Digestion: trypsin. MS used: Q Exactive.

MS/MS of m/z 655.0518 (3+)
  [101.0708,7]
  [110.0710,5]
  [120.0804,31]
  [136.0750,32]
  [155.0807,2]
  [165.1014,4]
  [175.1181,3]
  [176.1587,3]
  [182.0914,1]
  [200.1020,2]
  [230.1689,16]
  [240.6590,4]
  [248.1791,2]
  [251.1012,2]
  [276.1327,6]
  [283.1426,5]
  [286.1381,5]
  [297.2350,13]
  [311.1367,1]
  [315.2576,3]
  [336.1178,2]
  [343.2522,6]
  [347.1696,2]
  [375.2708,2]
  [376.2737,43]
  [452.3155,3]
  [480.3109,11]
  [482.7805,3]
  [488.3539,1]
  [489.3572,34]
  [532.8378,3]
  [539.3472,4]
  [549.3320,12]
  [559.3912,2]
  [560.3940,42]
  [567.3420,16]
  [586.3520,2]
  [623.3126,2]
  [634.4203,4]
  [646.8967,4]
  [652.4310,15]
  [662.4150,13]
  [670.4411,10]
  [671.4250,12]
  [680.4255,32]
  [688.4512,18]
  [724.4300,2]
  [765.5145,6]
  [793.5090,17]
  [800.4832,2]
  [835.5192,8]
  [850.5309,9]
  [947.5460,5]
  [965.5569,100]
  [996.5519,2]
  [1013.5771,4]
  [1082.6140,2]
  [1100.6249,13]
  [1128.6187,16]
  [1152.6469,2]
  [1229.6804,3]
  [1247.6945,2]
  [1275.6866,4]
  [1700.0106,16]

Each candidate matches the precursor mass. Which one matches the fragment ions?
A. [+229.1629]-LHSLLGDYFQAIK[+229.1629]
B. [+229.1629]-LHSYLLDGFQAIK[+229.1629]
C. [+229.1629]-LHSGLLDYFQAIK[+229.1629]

(A)

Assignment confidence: 99%
Peaks accounted for:
376.27,y1
489.36,y2
560.39,y3
688.45,y4
835.52,y5
343.25,b1
480.31,b2
240.66,b2^2
567.34,b3
680.43,b4
793.51,b5
850.53,b6
965.56,b7
1128.62,b8
1275.69,b9
670.44,y4-H2O
671.43,y4-NH3
549.33,b3-H2O
662.42,b4-H2O
947.55,b7-H2O
315.26,a1
452.32,a2
539.35,a3
652.43,a4
765.51,a5
1100.62,a8
1247.69,a9
200.10,QA internal
276.13,FQ internal
283.14,YF-CO internal
286.14,LGD internal
311.14,YF internal
336.12,GDY internal
347.17,FQA internal
101.07,imm(Q)
110.07,imm(H)
120.08,imm(F)
136.08,imm(Y)
230.17,cleaved tag